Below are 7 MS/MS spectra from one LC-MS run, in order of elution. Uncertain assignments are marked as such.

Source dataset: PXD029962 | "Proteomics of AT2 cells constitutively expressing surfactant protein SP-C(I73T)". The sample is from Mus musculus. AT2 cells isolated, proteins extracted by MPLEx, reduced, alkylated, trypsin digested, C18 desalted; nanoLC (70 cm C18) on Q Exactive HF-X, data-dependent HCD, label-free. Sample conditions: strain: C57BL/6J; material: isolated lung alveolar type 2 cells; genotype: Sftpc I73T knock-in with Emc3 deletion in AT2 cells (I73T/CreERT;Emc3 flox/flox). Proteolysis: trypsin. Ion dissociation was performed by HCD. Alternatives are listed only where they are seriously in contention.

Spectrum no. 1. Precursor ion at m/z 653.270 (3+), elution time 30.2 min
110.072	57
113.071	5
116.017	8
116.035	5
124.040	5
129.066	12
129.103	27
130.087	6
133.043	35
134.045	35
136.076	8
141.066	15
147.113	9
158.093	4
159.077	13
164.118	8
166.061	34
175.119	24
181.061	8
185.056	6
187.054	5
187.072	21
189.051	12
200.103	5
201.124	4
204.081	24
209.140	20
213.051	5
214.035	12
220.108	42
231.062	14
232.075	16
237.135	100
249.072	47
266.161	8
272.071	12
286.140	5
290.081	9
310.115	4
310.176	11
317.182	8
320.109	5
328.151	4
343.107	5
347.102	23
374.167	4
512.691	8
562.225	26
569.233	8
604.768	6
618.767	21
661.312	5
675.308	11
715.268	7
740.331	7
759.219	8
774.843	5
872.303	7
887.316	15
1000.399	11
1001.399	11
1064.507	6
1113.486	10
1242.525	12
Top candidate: VHKEC[Carbamidomethyl]C[Carbamidomethyl]HGDLLEC[Carbamidomethyl]ADD
Chance of being right: 90%
Formula: C77H120N24O30S3
Explained intensity: 44%
Source protein: Albumin (ALB, P02769)
Residues: 264-279
Observed mass: 1956.788 Da
Order not fixed by the main ion series: V1-H2, K3-D9, E12-C13
Annotation:
b2	237.135
immonium H	110.072
y2	249.072
y1	134.045
immonium C(cam)	133.043
b9(2+)	562.225
int. C[Carbamidomethyl]AD	347.102
b10(2+)	618.767
a2	209.140
y2-18	231.062
b11(2+)	675.308
y3	320.109
int. GDL	286.140
y1-18	116.035
int. HGD	310.115

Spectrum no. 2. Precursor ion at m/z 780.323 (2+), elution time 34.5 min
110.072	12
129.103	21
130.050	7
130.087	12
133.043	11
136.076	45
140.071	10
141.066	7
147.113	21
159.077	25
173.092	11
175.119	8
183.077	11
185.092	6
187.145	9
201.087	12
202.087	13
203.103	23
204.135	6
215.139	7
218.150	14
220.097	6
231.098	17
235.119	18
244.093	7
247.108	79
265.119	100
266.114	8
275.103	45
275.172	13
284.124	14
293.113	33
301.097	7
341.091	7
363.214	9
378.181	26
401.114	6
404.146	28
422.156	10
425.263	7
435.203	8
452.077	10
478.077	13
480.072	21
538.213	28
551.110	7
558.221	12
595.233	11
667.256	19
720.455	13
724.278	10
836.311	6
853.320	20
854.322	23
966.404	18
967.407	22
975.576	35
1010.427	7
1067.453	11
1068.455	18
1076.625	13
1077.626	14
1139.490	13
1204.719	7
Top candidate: EYEATLE[Carbamidomethyl]EC[Carbamidomethyl]C[Carbamidomethyl]AK
Chance of being right: 45%
Not ruled out: EYEATLEE[Carbamidomethyl]C[Carbamidomethyl]C[Carbamidomethyl]AK (prob. 25%)
Observed mass: 1558.631 Da
Annotation (first sequence):
a2	265.119
b2-18	275.103
immonium Y	136.076
b2	293.113
y4	538.213
b3-18	404.146
y3	378.181
y7 M+1	967.407
y1-18	129.103
y1	147.113
y6	853.320
y5	667.256
y7	966.404
y2	218.150
y1-17	130.087
immonium C(cam)	133.043
y8	1067.453
b3	422.156

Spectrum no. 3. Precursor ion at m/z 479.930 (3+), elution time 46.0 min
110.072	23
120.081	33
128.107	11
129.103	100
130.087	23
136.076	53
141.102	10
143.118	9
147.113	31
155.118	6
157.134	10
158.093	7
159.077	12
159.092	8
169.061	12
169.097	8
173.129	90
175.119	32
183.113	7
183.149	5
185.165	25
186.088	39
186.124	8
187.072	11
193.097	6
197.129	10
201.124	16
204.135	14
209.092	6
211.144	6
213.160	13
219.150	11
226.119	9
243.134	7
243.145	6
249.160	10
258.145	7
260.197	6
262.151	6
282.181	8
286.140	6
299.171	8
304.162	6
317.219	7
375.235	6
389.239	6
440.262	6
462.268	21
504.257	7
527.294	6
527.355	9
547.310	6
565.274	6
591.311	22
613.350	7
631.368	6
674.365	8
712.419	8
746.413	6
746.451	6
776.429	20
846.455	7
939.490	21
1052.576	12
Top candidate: TVGQLYK[Carbamidomethyl]ESLSR
Chance of being right: 75%
Observed mass: 1436.768 Da
Annotation:
a2	173.129
immonium Y	136.076
y1	175.119
y5	591.311
y4	462.268
y7	939.490
y6	776.429
b2	201.124
y8	1052.576
int. GQL	299.171
y1-17	158.093
b2-18	183.113
b3	258.145
y3	375.235
y2	262.151

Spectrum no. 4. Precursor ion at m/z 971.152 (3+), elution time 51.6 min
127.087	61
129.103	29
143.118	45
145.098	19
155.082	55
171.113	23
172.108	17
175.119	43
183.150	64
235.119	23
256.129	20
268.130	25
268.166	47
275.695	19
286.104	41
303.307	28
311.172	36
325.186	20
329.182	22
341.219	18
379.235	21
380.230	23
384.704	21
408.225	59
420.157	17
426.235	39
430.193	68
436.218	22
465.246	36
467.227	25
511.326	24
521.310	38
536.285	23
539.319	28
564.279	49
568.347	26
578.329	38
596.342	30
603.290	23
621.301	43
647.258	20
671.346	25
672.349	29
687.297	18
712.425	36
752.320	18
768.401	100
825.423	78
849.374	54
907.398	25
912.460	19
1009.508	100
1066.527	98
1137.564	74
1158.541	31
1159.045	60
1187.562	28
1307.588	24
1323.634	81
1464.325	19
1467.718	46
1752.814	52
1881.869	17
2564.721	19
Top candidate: GLTGPIGP[Oxidation]P[Oxidation]GPAGAP[Oxidation]GDKGEAGPSGPP[Oxidation]GPTGAR
Chance of being right: 15%
Not ruled out: GLTGPIGPP[Oxidation]GP[Oxidation]AGAP[Oxidation]GDKGEAGPSGPP[Oxidation]GPTGAR (prob. 15%)
Observed mass: 2910.434 Da
Annotation (first sequence):
y11	1009.508
y8	768.401
y12	1066.527
y15	1323.634
y9	825.423
y13	1137.564
int. DKGE	430.193
int. GP-28	127.087
y26(2+) M+1	1159.045
b5-18	408.225
int. GP	155.082
int. GPI	268.166
a2	143.118
y1	175.119
int. P[Oxidation]GD	286.104
b5	426.235
b7-18	578.329
b6-18	521.310
b4-18	311.172
y26(2+)	1158.541
b7	596.342
b6	539.319
a7	568.347
y7	671.346
int. P[Oxidation]GP	268.130
int. P[Oxidation]GPAGA	467.227
a6	511.326
b2	171.113
b4	329.182
y8(2+)	384.704
int. TGP	256.129
int. GPIG	325.186
y10	912.460

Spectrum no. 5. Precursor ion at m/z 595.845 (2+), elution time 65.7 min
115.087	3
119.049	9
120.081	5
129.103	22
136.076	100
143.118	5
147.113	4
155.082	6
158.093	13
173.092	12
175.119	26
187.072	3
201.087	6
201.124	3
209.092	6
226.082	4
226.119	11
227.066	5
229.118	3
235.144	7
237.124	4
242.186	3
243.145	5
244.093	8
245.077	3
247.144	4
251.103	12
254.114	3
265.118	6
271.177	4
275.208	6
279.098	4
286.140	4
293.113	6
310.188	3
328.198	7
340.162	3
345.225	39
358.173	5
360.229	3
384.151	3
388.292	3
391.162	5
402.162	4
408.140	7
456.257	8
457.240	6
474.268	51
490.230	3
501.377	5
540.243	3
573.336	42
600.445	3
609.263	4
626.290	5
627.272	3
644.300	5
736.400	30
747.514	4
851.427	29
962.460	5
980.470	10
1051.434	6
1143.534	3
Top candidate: AENEFVLLKK
Chance of being right: 90%
Formula: C55H91N13O16
Explained intensity: 11%
Observed mass: 1189.675 Da
Order not fixed by the main ion series: A1-E2, N3-E4
Annotation:
y1-18	129.103
a2	173.092
b2	201.087
y2	275.208
y4	501.377
immonium F	120.081
y6	747.514
y1	147.113
y5	600.445
y3	388.292

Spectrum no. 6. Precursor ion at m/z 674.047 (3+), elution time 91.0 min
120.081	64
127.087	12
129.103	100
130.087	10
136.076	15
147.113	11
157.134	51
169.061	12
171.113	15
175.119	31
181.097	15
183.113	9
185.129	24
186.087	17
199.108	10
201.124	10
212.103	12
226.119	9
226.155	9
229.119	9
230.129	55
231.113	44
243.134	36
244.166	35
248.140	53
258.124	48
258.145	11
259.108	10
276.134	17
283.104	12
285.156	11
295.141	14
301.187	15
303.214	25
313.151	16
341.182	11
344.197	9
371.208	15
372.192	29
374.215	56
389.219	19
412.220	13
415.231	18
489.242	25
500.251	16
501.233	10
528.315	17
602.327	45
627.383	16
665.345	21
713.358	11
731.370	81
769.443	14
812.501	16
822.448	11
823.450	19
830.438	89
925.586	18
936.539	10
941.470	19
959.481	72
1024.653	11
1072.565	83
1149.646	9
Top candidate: ALGQNPTNAEVLK[Carbamidomethyl]VLGNPK
Chance of being right: 90%
Formula: C88H150N26O28
Explained intensity: 22%
Observed mass: 2019.119 Da
Order not fixed by the main ion series: A1-L2, G3-E10, G16-N17
Annotation:
y1-18	129.103
a2	157.134
y2	244.166
b2	185.129
b16-17(2+)	823.450
y4	415.231
y8	925.586
y5	528.315
y7	812.501
y6	627.383
y9	1024.653
y1	147.113
y3-17	341.182
y1-17	130.087
y2-18	226.155

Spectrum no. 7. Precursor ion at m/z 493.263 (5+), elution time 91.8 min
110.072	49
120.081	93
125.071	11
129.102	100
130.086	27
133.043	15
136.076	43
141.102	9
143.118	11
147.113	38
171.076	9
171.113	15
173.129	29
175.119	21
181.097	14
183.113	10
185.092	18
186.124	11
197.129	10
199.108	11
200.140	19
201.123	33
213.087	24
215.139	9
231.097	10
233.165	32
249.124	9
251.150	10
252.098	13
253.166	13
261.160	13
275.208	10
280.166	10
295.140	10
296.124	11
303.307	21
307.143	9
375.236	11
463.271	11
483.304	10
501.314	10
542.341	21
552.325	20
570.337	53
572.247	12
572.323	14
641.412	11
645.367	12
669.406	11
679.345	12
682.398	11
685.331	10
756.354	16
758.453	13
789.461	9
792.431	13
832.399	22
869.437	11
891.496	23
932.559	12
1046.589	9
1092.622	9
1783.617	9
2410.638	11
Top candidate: LFTFHADIC[Carbamidomethyl]TLPDTEK[Carbamidomethyl]QIKK
Chance of being right: 30%
Observed mass: 2461.279 Da
Annotation:
y1-18	129.102
immonium F	120.081
immonium H	110.072
y1	147.113
a2	233.165
y1-17	130.086
b7	832.399
int. PDTEK[Carbamidomethyl]Q	756.354
immonium C(cam)	133.043
y9(2+)	572.323
b2	261.160
y2	275.208
y8	1046.589